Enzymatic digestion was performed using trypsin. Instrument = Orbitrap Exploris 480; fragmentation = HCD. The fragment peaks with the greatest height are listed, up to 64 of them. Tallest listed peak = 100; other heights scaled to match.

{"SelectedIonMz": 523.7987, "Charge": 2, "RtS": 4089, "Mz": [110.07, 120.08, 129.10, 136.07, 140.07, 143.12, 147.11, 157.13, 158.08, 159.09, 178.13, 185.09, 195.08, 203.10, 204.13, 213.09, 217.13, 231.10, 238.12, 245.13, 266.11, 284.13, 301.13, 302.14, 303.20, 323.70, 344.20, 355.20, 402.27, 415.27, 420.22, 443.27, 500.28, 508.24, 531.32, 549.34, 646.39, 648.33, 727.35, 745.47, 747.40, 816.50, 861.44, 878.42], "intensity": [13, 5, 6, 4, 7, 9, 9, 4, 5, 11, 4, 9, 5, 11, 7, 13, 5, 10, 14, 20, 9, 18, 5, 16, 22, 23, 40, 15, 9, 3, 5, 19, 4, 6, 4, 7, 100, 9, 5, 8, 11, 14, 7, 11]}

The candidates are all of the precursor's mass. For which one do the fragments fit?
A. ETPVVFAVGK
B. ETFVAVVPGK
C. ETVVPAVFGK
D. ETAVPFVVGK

D: ETAVPFVVGK. The matched b and y ions number 5 for A, 4 for B, 4 for C and 10 for D.

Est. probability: 99%
Assignments: 120.08: immonium F, 129.10: y1-H2O, 147.11: y1, 203.10: a2, 204.13: y2, 213.09: b2-H2O, 217.13: internal PF-CO, 231.10: b2, 245.13: internal PF, 302.14: b3, 303.20: y3, 323.70: y6++, 344.20: internal VPF, 402.27: y4, 443.27: internal VPFV, 500.28: internal PFVVG, 549.34: y5, 646.39: y6, 816.50: y8